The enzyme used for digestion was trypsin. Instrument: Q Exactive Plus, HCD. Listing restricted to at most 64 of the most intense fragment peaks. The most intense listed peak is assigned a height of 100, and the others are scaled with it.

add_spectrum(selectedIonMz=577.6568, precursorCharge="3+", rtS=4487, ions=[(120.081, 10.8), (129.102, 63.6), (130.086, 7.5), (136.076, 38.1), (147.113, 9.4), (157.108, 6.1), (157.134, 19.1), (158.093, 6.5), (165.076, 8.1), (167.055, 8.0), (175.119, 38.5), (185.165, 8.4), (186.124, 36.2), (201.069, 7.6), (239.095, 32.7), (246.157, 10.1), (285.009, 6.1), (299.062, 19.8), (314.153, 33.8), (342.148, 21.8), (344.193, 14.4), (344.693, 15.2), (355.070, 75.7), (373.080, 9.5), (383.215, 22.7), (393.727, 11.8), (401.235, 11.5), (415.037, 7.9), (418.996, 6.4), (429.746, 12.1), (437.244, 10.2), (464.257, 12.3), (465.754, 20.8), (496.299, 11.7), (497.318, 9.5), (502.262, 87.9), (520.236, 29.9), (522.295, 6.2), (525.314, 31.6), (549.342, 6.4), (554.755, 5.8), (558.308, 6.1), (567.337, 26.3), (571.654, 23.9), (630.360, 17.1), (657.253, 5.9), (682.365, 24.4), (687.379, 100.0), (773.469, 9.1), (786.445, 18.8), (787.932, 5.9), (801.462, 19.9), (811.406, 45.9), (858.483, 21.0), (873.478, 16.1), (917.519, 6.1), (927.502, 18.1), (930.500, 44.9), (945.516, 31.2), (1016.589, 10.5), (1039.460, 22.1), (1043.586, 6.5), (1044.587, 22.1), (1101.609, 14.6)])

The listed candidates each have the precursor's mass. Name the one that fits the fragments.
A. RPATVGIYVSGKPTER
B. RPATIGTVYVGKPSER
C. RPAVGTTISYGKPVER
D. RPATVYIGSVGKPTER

RPATVYIGSVGKPTER (D).

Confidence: 99%
Peak assignments: 136.076 = immonium Y, 157.108 = y1-H2O, 158.093 = y1-NH3, 175.119 = y1, 186.124 = internal-GK, 344.193 = y6++, 344.693 = b6++, 393.727 = y7++, 401.235 = b7++, 429.746 = b8++, 437.244 = y8++, 464.257 = b9-H2O++, 465.754 = y9++, 497.318 = a5, 502.262 = y4, 522.295 = y10++, 525.314 = b5, 571.654 = precursor-H2O+++, 630.360 = y5, 687.379 = y6, 773.469 = a7, 786.445 = y7, 787.932 = y15++, 801.462 = b7, 858.483 = b8, 873.478 = y8, 917.519 = a9, 927.502 = b9-H2O, 930.500 = y9, 945.516 = b9, 1016.589 = a10, 1043.586 = y10, 1044.587 = b10, 1101.609 = b11
Probable co-eluting peptide: LC(+125.05)EDAIHAR, charge 2, m/z 576.78; its peaks: 246.157 = y2, 342.148 = b2, 383.215 = y3, 496.299 = y4, 567.337 = y5, 657.253 = b5, 682.365 = y6, 811.406 = y7, 1039.460 = y8